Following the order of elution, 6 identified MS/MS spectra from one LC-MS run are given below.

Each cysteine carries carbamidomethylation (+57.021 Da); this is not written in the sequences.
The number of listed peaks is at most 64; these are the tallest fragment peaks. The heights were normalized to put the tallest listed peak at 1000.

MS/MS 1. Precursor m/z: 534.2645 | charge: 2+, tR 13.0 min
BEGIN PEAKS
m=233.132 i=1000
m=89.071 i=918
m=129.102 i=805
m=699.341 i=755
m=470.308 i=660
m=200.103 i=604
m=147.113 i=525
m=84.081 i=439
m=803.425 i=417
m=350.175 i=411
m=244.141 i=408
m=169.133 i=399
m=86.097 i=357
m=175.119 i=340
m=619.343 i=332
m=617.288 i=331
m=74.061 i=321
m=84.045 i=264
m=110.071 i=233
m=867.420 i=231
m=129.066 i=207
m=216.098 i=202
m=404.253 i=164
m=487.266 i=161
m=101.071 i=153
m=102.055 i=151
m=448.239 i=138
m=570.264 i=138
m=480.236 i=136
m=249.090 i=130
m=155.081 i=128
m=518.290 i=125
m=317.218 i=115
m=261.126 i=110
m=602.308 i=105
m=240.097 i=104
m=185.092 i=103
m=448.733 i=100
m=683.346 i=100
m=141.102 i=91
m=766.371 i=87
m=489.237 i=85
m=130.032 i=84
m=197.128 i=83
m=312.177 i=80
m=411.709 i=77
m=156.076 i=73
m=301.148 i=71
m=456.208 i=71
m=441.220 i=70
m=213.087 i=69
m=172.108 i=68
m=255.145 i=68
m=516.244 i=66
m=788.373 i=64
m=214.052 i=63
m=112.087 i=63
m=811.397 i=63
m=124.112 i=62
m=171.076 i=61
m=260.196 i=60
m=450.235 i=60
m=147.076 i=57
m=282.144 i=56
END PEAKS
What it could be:
- AQTM[Oxidation]TNSGIK isolated at M+1 | 99%
Explained intensity: 38%
Organism: Canis lupus
Measured neutral mass: 1066.514 Da (M+1 peak)
Fragment annotation:
BEGIN PEAKS
m=233.132 i=1000 "?"
m=89.071 i=918 "?"
m=129.102 i=805 "y1-18"
m=699.341 i=755 "?"
m=470.308 i=660 "?"
m=200.103 i=604 "b2"
m=147.113 i=525 "y1"
m=84.081 i=439 "Imm-K-17"
m=803.425 i=417 "y8-64"
m=350.175 i=411 "?"
m=244.141 i=408 "?"
m=169.133 i=399 "?"
m=86.097 i=357 "Imm-L/I"
m=175.119 i=340 "?"
m=619.343 i=332 "y6"
m=617.288 i=331 "?"
m=74.061 i=321 "Imm-T"
m=84.045 i=264 "Imm-Q-17"
m=110.071 i=233 "?"
m=867.420 i=231 "y8"
m=129.066 i=207 "?"
m=216.098 i=202 "?"
m=404.253 i=164 "y4"
m=487.266 i=161 "?"
m=101.071 i=153 "Imm-Q"
m=102.055 i=151 "?"
m=448.239 i=138 "?"
m=570.264 i=138 "?"
m=480.236 i=136 "?"
m=249.090 i=130 "?"
m=155.081 i=128 "?"
m=518.290 i=125 "y5"
m=317.218 i=115 "y3"
m=261.126 i=110 "?"
m=602.308 i=105 "y6-17"
m=240.097 i=104 "?"
m=185.092 i=103 "?"
m=448.733 i=100 "?"
m=683.346 i=100 "?"
m=141.102 i=91 "?"
m=766.371 i=87 "y7"
m=489.237 i=85 "y9-18^2+"
m=130.032 i=84 "?"
m=197.128 i=83 "?"
m=312.177 i=80 "?"
m=411.709 i=77 "?"
m=156.076 i=73 "?"
m=301.148 i=71 "b3"
m=456.208 i=71 "?"
m=441.220 i=70 "?"
m=213.087 i=69 "?"
m=172.108 i=68 "a2"
m=255.145 i=68 "?"
m=516.244 i=66 "?"
m=788.373 i=64 "?"
m=214.052 i=63 "?"
m=112.087 i=63 "?"
m=811.397 i=63 "?"
m=124.112 i=62 "?"
m=171.076 i=61 "?"
m=260.196 i=60 "y2"
m=450.235 i=60 "?"
m=147.076 i=57 "?"
m=282.144 i=56 "?"
END PEAKS

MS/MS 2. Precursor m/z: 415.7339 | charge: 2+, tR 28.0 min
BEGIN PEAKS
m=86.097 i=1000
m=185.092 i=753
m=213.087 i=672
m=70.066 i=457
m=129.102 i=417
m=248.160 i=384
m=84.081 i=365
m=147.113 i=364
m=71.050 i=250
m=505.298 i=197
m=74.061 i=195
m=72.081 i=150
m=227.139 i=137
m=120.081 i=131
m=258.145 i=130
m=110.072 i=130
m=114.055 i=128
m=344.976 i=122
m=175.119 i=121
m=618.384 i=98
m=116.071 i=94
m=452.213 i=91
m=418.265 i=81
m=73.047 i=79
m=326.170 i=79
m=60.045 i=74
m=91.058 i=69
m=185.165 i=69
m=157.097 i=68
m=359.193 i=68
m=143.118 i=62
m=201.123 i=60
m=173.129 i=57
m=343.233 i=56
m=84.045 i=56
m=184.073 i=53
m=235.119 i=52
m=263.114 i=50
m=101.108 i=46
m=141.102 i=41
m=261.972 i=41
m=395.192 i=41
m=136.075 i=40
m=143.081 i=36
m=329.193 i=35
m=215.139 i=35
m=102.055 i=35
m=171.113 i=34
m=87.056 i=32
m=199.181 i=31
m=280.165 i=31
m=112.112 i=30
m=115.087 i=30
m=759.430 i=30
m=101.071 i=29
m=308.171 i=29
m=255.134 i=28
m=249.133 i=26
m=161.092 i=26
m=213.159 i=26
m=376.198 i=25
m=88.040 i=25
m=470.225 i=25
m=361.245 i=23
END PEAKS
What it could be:
- [Delta:H(2)C(2)]-ADLSGITK | 85%
- something else | 15%
Explained intensity: 71%
Organism: Bos taurus
Measured neutral mass: 829.453 Da
Fragment annotation:
BEGIN PEAKS
m=86.097 i=1000 "Imm-L/I"
m=185.092 i=753 "a2"
m=213.087 i=672 "b2"
m=70.066 i=457 "a1"
m=129.102 i=417 "y1-18"
m=248.160 i=384 "y2"
m=84.081 i=365 "Imm-K-17"
m=147.113 i=364 "y1"
m=71.050 i=250 "?"
m=505.298 i=197 "y5"
m=74.061 i=195 "Imm-T"
m=72.081 i=150 "?"
m=227.139 i=137 "?"
m=120.081 i=131 "?"
m=258.145 i=130 "LSG internal"
m=110.072 i=130 "?"
m=114.055 i=128 "?"
m=344.976 i=122 "?"
m=175.119 i=121 "?"
m=618.384 i=98 "y6"
m=116.071 i=94 "?"
m=452.213 i=91 "b5-18"
m=418.265 i=81 "y4"
m=73.047 i=79 "?"
m=326.170 i=79 "b3"
m=60.045 i=74 "Imm-S"
m=91.058 i=69 "?"
m=185.165 i=69 "?"
m=157.097 i=68 "?"
m=359.193 i=68 "SGIT internal"
m=143.118 i=62 "GI-28 internal"
m=201.123 i=60 "y4-17^2+"
m=173.129 i=57 "?"
m=343.233 i=56 "y3-18"
m=84.045 i=56 "?"
m=184.073 i=53 "?"
m=235.119 i=52 "?"
m=263.114 i=50 "?"
m=101.108 i=46 "Imm-K"
m=141.102 i=41 "?"
m=261.972 i=41 "?"
m=395.192 i=41 "b4-18"
m=136.075 i=40 "?"
m=143.081 i=36 "?"
m=329.193 i=35 "?"
m=215.139 i=35 "IT internal"
m=102.055 i=35 "?"
m=171.113 i=34 "GI internal"
m=87.056 i=32 "?"
m=199.181 i=31 "?"
m=280.165 i=31 "?"
m=112.112 i=30 "?"
m=115.087 i=30 "?"
m=759.430 i=30 "?"
m=101.071 i=29 "?"
m=308.171 i=29 "?"
m=255.134 i=28 "?"
m=249.133 i=26 "?"
m=161.092 i=26 "?"
m=213.159 i=26 "?"
m=376.198 i=25 "?"
m=88.040 i=25 "Imm-D"
m=470.225 i=25 "b5"
m=361.245 i=23 "y3"
END PEAKS

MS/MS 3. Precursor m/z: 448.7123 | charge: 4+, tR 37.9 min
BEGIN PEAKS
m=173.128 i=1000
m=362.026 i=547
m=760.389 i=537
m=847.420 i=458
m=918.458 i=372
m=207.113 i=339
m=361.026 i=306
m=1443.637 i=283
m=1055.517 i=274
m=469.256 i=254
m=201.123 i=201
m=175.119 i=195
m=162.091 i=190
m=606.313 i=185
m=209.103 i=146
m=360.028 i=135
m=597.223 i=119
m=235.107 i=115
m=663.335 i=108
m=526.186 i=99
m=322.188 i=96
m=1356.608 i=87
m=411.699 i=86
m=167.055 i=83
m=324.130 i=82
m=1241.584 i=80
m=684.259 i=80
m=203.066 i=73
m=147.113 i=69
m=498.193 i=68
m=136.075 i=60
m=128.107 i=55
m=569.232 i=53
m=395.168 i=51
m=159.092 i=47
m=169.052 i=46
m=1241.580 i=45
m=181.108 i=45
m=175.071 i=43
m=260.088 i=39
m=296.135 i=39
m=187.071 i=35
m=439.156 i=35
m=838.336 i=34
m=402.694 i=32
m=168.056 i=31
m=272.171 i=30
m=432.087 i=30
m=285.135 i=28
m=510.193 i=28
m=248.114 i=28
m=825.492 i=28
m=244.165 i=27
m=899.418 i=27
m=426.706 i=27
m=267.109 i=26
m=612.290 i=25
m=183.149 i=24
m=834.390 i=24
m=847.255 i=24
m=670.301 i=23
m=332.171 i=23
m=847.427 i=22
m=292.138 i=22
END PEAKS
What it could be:
- FSLSDGEHASPGHFFR isolated at M+1 | 99%
Explained intensity: 68%
Measured neutral mass: 1790.820 Da (M+1 peak)
Fragment annotation:
BEGIN PEAKS
m=173.128 i=1000 "SL-28 internal"
m=362.026 i=547 "?"
m=760.389 i=537 "y6"
m=847.420 i=458 "y7"
m=918.458 i=372 "y8"
m=207.113 i=339 "a2"
m=361.026 i=306 "?"
m=1443.637 i=283 "y13"
m=1055.517 i=274 "y9"
m=469.256 i=254 "y3"
m=201.123 i=201 "SL internal"
m=175.119 i=195 "y1"
m=162.091 i=190 "?"
m=606.313 i=185 "y4"
m=209.103 i=146 "HA internal"
m=360.028 i=135 "?"
m=597.223 i=119 "?"
m=235.107 i=115 "b2"
m=663.335 i=108 "y5"
m=526.186 i=99 "?"
m=322.188 i=96 "y2"
m=1356.608 i=87 "y12"
m=411.699 i=86 "?"
m=167.055 i=83 "?"
m=324.130 i=82 "GEH internal"
m=1241.584 i=80 "?"
m=684.259 i=80 "?"
m=203.066 i=73 "SD internal"
m=147.113 i=69 "?"
m=498.193 i=68 "?"
m=136.075 i=60 "?"
m=128.107 i=55 "?"
m=569.232 i=53 "?"
m=395.168 i=51 "GEHA internal"
m=159.092 i=47 "?"
m=169.052 i=46 "?"
m=1241.580 i=45 "y11"
m=181.108 i=45 "HA-28 internal"
m=175.071 i=43 "SD-28 internal"
m=260.088 i=39 "SDG internal"
m=296.135 i=39 "HAS internal"
m=187.071 i=35 "GE internal"
m=439.156 i=35 "DGEH internal"
m=838.336 i=34 "?"
m=402.694 i=32 "?"
m=168.056 i=31 "?"
m=272.171 i=30 "?"
m=432.087 i=30 "?"
m=285.135 i=28 "HF internal"
m=510.193 i=28 "?"
m=248.114 i=28 "?"
m=825.492 i=28 "?"
m=244.165 i=27 "?"
m=899.418 i=27 "?"
m=426.706 i=27 "?"
m=267.109 i=26 "EH internal"
m=612.290 i=25 "y11-18^2+"
m=183.149 i=24 "?"
m=834.390 i=24 "?"
m=847.255 i=24 "?"
m=670.301 i=23 "y12-17^2+"
m=332.171 i=23 "y5^2+"
m=847.427 i=22 "?"
m=292.138 i=22 "PGH internal"
END PEAKS

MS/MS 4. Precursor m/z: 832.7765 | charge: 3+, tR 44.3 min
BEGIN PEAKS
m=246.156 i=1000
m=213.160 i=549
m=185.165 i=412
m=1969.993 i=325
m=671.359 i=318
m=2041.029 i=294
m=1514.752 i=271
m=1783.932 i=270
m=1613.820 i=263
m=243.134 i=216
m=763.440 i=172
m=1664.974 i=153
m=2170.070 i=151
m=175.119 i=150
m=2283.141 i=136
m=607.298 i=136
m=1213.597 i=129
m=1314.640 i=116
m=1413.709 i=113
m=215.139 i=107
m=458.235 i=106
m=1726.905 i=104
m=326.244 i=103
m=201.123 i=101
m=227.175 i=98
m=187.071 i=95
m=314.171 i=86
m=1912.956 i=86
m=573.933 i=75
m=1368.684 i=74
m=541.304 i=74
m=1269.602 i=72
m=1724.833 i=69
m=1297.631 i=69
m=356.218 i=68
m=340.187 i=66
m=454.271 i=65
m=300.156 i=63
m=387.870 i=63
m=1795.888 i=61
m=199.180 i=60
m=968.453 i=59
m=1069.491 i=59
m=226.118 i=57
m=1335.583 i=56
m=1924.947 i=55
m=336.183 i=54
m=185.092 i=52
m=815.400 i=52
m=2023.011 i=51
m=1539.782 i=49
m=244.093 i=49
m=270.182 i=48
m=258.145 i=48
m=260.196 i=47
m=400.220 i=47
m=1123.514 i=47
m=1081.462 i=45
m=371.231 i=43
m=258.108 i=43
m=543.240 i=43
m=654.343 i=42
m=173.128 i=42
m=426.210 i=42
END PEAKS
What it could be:
- VLLEAGEGLVTVTPTTGADGRPDAR isolated at M+1 | 99%
Explained intensity: 79%
Organism: Canis lupus
Measured neutral mass: 2495.308 Da (M+1 peak)
Fragment annotation:
BEGIN PEAKS
m=246.156 i=1000 "y2"
m=213.160 i=549 "b2"
m=185.165 i=412 "a2"
m=1969.993 i=325 "y20"
m=671.359 i=318 "y6"
m=2041.029 i=294 "y21"
m=1514.752 i=271 "y15"
m=1783.932 i=270 "y18"
m=1613.820 i=263 "y16"
m=243.134 i=216 "LE internal"
m=763.440 i=172 "?"
m=1664.974 i=153 "?"
m=2170.070 i=151 "y22"
m=175.119 i=150 "y1"
m=2283.141 i=136 "y23"
m=607.298 i=136 "y12^2+"
m=1213.597 i=129 "y12"
m=1314.640 i=116 "y13"
m=1413.709 i=113 "y14"
m=215.139 i=107 "LE-28 internal"
m=458.235 i=106 "y4"
m=1726.905 i=104 "y17"
m=326.244 i=103 "b3"
m=201.123 i=101 "VT internal"
m=227.175 i=98 "LL internal"
m=187.071 i=95 "GE internal"
m=314.171 i=86 "LEA internal"
m=1912.956 i=86 "y19"
m=573.933 i=75 "?"
m=1368.684 i=74 "?"
m=541.304 i=74 "?"
m=1269.602 i=72 "?"
m=1724.833 i=69 "?"
m=1297.631 i=69 "?"
m=356.218 i=68 "LLE internal"
m=340.187 i=66 "?"
m=454.271 i=65 "?"
m=300.156 i=63 "EGL internal"
m=387.870 i=63 "?"
m=1795.888 i=61 "?"
m=199.180 i=60 "LL-28 internal"
m=968.453 i=59 "?"
m=1069.491 i=59 "?"
m=226.118 i=57 "?"
m=1335.583 i=56 "?"
m=1924.947 i=55 "?"
m=336.183 i=54 "y6^2+"
m=185.092 i=52 "?"
m=815.400 i=52 "?"
m=2023.011 i=51 "y21-18"
m=1539.782 i=49 "?"
m=244.093 i=49 "GEG internal"
m=270.182 i=48 "GLV internal"
m=258.145 i=48 "?"
m=260.196 i=47 "?"
m=400.220 i=47 "?"
m=1123.514 i=47 "?"
m=1081.462 i=45 "?"
m=371.231 i=43 "GLVT internal"
m=258.108 i=43 "EAG internal"
m=543.240 i=43 "PTTGAD internal"
m=654.343 i=42 "?"
m=173.128 i=42 "VT-28 internal"
m=426.210 i=42 "DGRP internal"
END PEAKS

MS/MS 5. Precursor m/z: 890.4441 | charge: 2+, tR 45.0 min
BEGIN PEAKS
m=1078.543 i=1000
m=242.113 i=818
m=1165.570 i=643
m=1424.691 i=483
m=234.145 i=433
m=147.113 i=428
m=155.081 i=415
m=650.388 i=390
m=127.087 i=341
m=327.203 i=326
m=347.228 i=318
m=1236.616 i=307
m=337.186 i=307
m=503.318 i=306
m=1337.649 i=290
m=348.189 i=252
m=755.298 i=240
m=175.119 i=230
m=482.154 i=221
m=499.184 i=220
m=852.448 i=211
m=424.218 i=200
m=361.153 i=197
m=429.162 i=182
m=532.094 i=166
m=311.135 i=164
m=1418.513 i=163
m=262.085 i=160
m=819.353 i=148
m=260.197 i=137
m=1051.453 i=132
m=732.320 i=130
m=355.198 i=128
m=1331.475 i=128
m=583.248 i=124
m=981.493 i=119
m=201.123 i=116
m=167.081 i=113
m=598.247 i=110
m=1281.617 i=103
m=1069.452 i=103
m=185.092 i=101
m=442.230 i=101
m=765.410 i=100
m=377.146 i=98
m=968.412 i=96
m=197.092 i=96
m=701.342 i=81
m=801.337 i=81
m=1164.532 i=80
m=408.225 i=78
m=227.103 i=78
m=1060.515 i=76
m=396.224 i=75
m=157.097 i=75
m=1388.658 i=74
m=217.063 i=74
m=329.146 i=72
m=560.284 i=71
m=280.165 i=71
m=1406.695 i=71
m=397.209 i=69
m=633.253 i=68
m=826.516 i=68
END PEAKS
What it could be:
- GPSLSTASPESDFGVSLK isolated at M+1 | 99%
Explained intensity: 64%
Organism: Canis lupus
Measured neutral mass: 1778.874 Da (M+1 peak)
Fragment annotation:
BEGIN PEAKS
m=1078.543 i=1000 "y10"
m=242.113 i=818 "b3"
m=1165.570 i=643 "y11"
m=1424.691 i=483 "y14"
m=234.145 i=433 "?"
m=147.113 i=428 "y1"
m=155.081 i=415 "b2"
m=650.388 i=390 "y6"
m=127.087 i=341 "a2"
m=327.203 i=326 "a4"
m=347.228 i=318 "y3"
m=1236.616 i=307 "y12"
m=337.186 i=307 "b4-18"
m=503.318 i=306 "y5"
m=1337.649 i=290 "y13"
m=348.189 i=252 "?"
m=755.298 i=240 "?"
m=175.119 i=230 "?"
m=482.154 i=221 "?"
m=499.184 i=220 "?"
m=852.448 i=211 "y8"
m=424.218 i=200 "b5-18"
m=361.153 i=197 "?"
m=429.162 i=182 "PESD internal"
m=532.094 i=166 "?"
m=311.135 i=164 "?"
m=1418.513 i=163 "?"
m=262.085 i=160 "?"
m=819.353 i=148 "?"
m=260.197 i=137 "y2"
m=1051.453 i=132 "?"
m=732.320 i=130 "?"
m=355.198 i=128 "b4"
m=1331.475 i=128 "?"
m=583.248 i=124 "?"
m=981.493 i=119 "y9"
m=201.123 i=116 "SL internal"
m=167.081 i=113 "PS-18 internal"
m=598.247 i=110 "?"
m=1281.617 i=103 "?"
m=1069.452 i=103 "?"
m=185.092 i=101 "PS internal"
m=442.230 i=101 "b5"
m=765.410 i=100 "y7"
m=377.146 i=98 "?"
m=968.412 i=96 "?"
m=197.092 i=96 "?"
m=701.342 i=81 "b8"
m=801.337 i=81 "?"
m=1164.532 i=80 "?"
m=408.225 i=78 "?"
m=227.103 i=78 "PE internal"
m=1060.515 i=76 "?"
m=396.224 i=75 "?"
m=157.097 i=75 "GV internal"
m=1388.658 i=74 "?"
m=217.063 i=74 "?"
m=329.146 i=72 "?"
m=560.284 i=71 "?"
m=280.165 i=71 "?"
m=1406.695 i=71 "?"
m=397.209 i=69 "?"
m=633.253 i=68 "PESDFG internal"
m=826.516 i=68 "?"
END PEAKS

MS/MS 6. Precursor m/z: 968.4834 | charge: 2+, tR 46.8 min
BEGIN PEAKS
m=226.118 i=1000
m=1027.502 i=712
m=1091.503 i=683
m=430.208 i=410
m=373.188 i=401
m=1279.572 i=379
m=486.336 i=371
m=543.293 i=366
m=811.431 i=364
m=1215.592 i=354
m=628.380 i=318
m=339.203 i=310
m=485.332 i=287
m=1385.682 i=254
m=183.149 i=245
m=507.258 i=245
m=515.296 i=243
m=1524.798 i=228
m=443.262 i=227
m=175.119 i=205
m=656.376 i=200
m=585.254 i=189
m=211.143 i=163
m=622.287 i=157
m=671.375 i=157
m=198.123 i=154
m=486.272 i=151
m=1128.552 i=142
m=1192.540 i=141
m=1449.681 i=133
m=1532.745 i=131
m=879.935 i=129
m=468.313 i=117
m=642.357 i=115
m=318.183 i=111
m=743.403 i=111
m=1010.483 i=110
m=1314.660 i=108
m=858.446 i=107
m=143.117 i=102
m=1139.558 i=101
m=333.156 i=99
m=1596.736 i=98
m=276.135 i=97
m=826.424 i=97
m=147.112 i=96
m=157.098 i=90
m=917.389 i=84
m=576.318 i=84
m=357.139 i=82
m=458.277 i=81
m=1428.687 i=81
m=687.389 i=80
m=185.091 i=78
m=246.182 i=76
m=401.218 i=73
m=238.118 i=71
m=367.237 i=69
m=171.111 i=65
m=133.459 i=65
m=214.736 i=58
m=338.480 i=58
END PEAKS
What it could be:
- LPQFGISTPGSDLDM[Oxidation]NVK isolated at M+1 | 99%
Explained intensity: 57%
Organism: Canis lupus
Measured neutral mass: 1934.952 Da (M+1 peak)
Fragment annotation:
BEGIN PEAKS
m=226.118 i=1000 "?"
m=1027.502 i=712 "y10-64"
m=1091.503 i=683 "y10"
m=430.208 i=410 "PQFG internal"
m=373.188 i=401 "PQF internal"
m=1279.572 i=379 "y12"
m=486.336 i=371 "?"
m=543.293 i=366 "b5"
m=811.431 i=364 "?"
m=1215.592 i=354 "?"
m=628.380 i=318 "a6"
m=339.203 i=310 "b3"
m=485.332 i=287 "?"
m=1385.682 i=254 "y14-64"
m=183.149 i=245 "a2"
m=507.258 i=245 "y4"
m=515.296 i=243 "a5"
m=1524.798 i=228 "?"
m=443.262 i=227 "y4-64"
m=175.119 i=205 "?"
m=656.376 i=200 "b6"
m=585.254 i=189 "?"
m=211.143 i=163 "b2"
m=622.287 i=157 "y5"
m=671.375 i=157 "?"
m=198.123 i=154 "?"
m=486.272 i=151 "b4"
m=1128.552 i=142 "y11-64"
m=1192.540 i=141 "y11"
m=1449.681 i=133 "y14"
m=1532.745 i=131 "y15-64"
m=879.935 i=129 "?"
m=468.313 i=117 "?"
m=642.357 i=115 "?"
m=318.183 i=111 "FGI internal"
m=743.403 i=111 "b7"
m=1010.483 i=110 "?"
m=1314.660 i=108 "?"
m=858.446 i=107 "?"
m=143.117 i=102 "?"
m=1139.558 i=101 "?"
m=333.156 i=99 "QFG internal"
m=1596.736 i=98 "y15"
m=276.135 i=97 "?"
m=826.424 i=97 "?"
m=147.112 i=96 "y1"
m=157.098 i=90 "?"
m=917.389 i=84 "?"
m=576.318 i=84 "?"
m=357.139 i=82 "PGSD internal"
m=458.277 i=81 "a4"
m=1428.687 i=81 "b14"
m=687.389 i=80 "?"
m=185.091 i=78 "?"
m=246.182 i=76 "y2"
m=401.218 i=73 "?"
m=238.118 i=71 "?"
m=367.237 i=69 "?"
m=171.111 i=65 "?"
m=133.459 i=65 "?"
m=214.736 i=58 "?"
m=338.480 i=58 "?"
END PEAKS

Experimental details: Origin (species): Canis lupus familiaris. Conditioned DMEM low glucose collected 48 h after infection (MOI 0.5) or mock; DTT/iodoacetamide, TCA/deoxycholate precipitation, trypsin digestion; EASY-nLC 1200 2 h gradient, Q Exactive Plus DDA top12; spectral counting. Sample details: material: secretome (conditioned medium) of adipose-derived mesenchymal stem cells; medium: DMEM low glucose. Digestion of the proteins employed trypsin. Recorded on Q Exactive Plus.